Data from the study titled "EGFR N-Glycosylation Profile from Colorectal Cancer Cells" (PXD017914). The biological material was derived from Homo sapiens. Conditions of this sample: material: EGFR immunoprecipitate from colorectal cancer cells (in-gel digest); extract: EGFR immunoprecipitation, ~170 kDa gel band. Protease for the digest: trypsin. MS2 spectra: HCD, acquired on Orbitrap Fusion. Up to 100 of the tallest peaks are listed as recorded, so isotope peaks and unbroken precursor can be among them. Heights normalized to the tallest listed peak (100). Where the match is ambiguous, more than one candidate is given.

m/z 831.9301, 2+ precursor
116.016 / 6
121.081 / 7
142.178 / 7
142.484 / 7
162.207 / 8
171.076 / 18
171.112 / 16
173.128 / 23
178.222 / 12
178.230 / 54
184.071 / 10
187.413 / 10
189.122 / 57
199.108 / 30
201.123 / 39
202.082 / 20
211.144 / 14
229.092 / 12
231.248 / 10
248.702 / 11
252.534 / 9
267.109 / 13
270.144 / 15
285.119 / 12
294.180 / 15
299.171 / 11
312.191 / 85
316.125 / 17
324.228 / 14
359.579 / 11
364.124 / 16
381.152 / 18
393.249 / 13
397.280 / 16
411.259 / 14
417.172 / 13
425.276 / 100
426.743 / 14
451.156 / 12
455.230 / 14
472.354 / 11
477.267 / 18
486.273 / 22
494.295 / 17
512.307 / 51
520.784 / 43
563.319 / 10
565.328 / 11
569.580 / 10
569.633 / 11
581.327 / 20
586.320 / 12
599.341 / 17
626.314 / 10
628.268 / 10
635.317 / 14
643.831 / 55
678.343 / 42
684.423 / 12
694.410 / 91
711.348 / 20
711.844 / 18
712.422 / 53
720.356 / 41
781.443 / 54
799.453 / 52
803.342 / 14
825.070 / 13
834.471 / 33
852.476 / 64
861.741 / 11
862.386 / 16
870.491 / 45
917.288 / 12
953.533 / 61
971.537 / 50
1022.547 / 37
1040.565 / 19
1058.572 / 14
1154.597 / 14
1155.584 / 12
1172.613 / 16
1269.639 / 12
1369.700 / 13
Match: TPLLSSLSATSNNSTVA [0.99]
Elemental formula: C69H119N19O28; Theoretical neutral mass: 1661.8472 Da; Precursor mass error: -0.9 ppm; Matched intensity: 59%; Backbone bonds with an ion: 12 of 16; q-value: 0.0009; Source protein: Epidermal growth factor receptor (EGFR, P00533); Taxon: Homo sapiens; Observed mass: 1661.846 Da; Cleavage: one end was not made by the enzyme
Matched peaks:
  425.276 b4
  694.410 b7-H2O
  312.191 b3
  852.476 b9-H2O
  953.533 b10-H2O
  189.122 y2
  781.443 b8-H2O
  712.422 b7
  799.453 b8
  512.307 b5
  971.537 b10
  870.491 b9
  201.123 LS internal
  199.108 b2
  173.128 LS-CO internal
  581.327 b6-H2O
  202.082 SN internal
  1040.565 b11-H2O
  494.295 b5-H2O
  599.341 b6
  316.125 SNN internal
  397.280 a4
  1172.613 b12
  171.112 a2
  294.180 b3-H2O
  324.228 PLL internal
  411.259 PLLS internal
  211.144 PL internal
  1154.597 b12-H2O
  1058.572 b11
  417.172 TSNN internal
  1269.639 b13-NH3
  229.092 NN internal
  684.423 a7
  1155.584 b12-NH3
  184.071 SN-H2O internal